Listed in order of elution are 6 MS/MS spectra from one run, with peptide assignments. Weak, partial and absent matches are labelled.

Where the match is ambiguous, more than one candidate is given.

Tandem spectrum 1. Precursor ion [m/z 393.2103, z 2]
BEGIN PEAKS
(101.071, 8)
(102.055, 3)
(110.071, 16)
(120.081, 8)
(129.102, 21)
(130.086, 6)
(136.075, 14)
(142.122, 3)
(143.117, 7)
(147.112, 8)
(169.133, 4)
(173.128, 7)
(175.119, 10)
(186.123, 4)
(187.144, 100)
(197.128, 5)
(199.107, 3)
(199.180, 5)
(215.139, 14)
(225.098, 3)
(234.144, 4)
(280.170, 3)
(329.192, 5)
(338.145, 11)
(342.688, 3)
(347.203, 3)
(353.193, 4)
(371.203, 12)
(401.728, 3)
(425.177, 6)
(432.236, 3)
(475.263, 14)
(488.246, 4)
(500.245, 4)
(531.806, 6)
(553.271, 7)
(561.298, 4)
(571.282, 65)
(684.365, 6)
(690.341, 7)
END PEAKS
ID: TIAEHSK (confidence 0.99)
Error: -2.4 ppm | Explained intensity: 71% | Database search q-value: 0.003 | Measured neutral mass: 784.406 Da | Specificity: one end was not made by the enzyme
Fragment ions: 102.055 immonium E, 110.071 immonium H, 129.102 y(1)-H2O, 130.086 y(1)-NH3, 147.112 y(1), 187.144 a(2), 197.128 b(2)-H2O, 215.139 b(2), 225.098 int. HS, 234.144 y(2), 338.145 int. AEH, 342.688 y(6)^2, 353.193 y(3)-H2O, 371.203 y(3), 425.177 int. AEHS, 500.245 y(4), 553.271 y(5)-H2O, 571.282 y(5), 684.365 y(6)

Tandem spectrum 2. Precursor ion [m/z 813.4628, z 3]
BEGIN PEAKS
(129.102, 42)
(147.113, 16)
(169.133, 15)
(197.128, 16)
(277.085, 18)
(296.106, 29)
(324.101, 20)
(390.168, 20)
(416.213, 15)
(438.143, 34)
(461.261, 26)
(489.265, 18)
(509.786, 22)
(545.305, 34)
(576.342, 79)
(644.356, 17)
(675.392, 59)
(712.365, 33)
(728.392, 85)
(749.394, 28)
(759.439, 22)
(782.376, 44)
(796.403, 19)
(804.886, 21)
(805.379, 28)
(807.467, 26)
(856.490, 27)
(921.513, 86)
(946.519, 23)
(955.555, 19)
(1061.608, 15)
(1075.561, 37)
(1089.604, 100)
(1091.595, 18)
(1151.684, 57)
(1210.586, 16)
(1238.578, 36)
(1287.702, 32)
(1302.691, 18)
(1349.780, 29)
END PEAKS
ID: PVTRPTTPAPAPTPVVKPAAPSTGK (confidence 0.90)
Error: -1.1 ppm | Explained intensity: 65% | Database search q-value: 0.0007 | Measured neutral mass: 2437.367 Da
Fragment ions: 129.102 y(1)-H2O, 147.113 y(1), 169.133 a(2), 197.128 b(2), 461.261 b(9)^2, 489.265 y(5), 509.786 b(10)^2, 545.305 b(11)^2, 576.342 y(12)^2, 644.356 b(13)^2, 675.392 y(14)^2, 728.392 y(8), 759.439 y(16)^2, 807.467 prec-H2O^3, 856.490 y(9), 921.513 b(9), 955.555 y(10), 1061.608 a(11), 1089.604 b(11), 1151.684 y(12), 1287.702 b(13), 1349.780 y(14)

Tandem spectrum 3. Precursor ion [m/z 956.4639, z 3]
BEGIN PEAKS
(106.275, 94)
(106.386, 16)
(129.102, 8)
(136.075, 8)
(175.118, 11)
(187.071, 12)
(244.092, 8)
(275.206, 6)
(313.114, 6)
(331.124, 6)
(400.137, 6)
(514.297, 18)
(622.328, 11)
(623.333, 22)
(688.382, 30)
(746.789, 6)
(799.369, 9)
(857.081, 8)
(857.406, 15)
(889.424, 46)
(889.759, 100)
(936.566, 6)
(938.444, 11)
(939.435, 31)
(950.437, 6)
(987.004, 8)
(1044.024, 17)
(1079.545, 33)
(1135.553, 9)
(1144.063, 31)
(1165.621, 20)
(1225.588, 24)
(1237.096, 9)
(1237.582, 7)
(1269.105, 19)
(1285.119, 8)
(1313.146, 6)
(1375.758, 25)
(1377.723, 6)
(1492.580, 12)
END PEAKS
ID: ISPPPSVQQKPETDSEYAIHSAEEAR via the M+1 peak (confidence 0.55)
Measured neutral mass: 2866.370 Da (M+1 peak)
Fragment ions: 136.075 immonium Y, 175.118 y(1), 799.369 y(7), 857.081 y(23)^3, 889.424 y(24)^3, 889.759 y(24)^3 iso1, 1135.553 y(20)-H2O^2, 1237.582 b(23)-H2O^2, 1285.119 y(23)^2

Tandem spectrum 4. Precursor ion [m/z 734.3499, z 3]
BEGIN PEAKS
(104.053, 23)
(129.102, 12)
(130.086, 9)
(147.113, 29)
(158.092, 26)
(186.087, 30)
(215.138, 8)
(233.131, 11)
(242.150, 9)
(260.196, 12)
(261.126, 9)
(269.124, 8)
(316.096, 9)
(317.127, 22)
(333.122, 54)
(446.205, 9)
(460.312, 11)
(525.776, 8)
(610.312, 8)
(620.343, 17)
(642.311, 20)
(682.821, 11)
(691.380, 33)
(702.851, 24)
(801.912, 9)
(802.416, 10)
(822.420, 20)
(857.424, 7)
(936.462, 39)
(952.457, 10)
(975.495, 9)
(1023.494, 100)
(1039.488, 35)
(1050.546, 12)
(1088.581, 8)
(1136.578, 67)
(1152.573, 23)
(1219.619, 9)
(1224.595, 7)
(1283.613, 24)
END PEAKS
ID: MDQIPSKDSM(+15.99)PGSLYSDLAK via the M+2 peak (confidence 0.40)
Measured neutral mass: 2200.028 Da (M+2 peak)
Fragment ions: 104.053 immonium M, 129.102 y(1)-H2O, 130.086 y(1)-NH3, 147.113 y(1), 525.776 y(10)^2, 936.462 y(9)-NH3, 1050.546 y(10)

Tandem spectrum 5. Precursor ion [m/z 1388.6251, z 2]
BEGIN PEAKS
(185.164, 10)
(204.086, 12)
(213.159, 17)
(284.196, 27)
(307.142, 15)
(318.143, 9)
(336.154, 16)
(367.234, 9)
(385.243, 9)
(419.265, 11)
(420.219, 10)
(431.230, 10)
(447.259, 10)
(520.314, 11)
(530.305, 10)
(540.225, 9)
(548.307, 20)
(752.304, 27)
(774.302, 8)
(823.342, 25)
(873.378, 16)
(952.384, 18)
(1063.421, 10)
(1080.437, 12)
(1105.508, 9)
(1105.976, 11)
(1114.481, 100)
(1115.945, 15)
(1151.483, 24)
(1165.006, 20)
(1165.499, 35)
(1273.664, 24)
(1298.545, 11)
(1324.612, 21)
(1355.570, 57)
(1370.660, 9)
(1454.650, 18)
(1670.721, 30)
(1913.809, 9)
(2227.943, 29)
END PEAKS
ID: LVAYTPGC(+57.02)GSVSEVGFAQEAGC(+57.02)DLC(+57.02)K via the M+1 peak (confidence 0.99)
Explained intensity: 75% | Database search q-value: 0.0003 | Measured neutral mass: 2775.236 Da (M+1 peak)
Fragment ions: 185.164 a(2), 213.159 b(2), 284.196 b(3), 307.142 y(2), 318.143 int. AYT-H2O, 336.154 int. AYT, 419.265 a(4), 447.259 b(4), 520.314 a(5), 548.307 b(5), 752.304 y(6), 823.342 y(7), 952.384 y(8), 1063.421 y(9)-NH3, 1080.437 y(9), 1114.481 y(21)^2, 1151.483 y(10), 1165.006 y(22)^2, 1165.499 y(22)^2 iso1, 1298.545 y(11), 1355.570 y(12), 1454.650 y(13), 1670.721 y(15), 2227.943 y(21)

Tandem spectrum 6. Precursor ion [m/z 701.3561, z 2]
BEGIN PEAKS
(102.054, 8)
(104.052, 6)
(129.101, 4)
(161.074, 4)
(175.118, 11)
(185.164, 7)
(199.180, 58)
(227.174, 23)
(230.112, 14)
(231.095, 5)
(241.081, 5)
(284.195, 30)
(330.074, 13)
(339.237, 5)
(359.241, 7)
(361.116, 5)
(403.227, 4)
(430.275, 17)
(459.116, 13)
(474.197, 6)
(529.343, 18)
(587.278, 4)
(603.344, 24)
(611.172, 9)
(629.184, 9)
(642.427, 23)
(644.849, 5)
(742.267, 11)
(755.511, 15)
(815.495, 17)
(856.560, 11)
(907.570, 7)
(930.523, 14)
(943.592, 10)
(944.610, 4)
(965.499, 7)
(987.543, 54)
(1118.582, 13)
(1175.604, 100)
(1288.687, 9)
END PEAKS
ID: C(+39.99)GEESTLLVAALR (confidence 0.70)
Measured neutral mass: 1400.698 Da
Fragment ions: 102.054 immonium E, 175.118 y(1), 284.195 int. LVA, 330.074 b(3), 359.241 y(3), 430.275 y(4), 459.116 b(4), 529.343 y(5), 629.184 b(6)-H2O, 642.427 y(6), 742.267 b(7)-H2O, 755.511 y(7), 856.560 y(8), 943.592 y(9)

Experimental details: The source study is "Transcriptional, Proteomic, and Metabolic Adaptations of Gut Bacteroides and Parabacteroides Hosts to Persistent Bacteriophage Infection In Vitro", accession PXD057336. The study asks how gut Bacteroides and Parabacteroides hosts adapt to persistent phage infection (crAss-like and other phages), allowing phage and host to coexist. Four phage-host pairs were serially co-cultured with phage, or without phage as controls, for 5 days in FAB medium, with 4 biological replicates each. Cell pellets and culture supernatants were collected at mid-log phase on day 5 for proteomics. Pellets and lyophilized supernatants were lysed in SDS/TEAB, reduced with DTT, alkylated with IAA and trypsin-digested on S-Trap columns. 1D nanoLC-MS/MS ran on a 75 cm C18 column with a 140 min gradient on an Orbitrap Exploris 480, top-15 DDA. Protein cleavage by trypsin. Spectra were acquired by HCD fragmentation; the instrument was Orbitrap Exploris 480.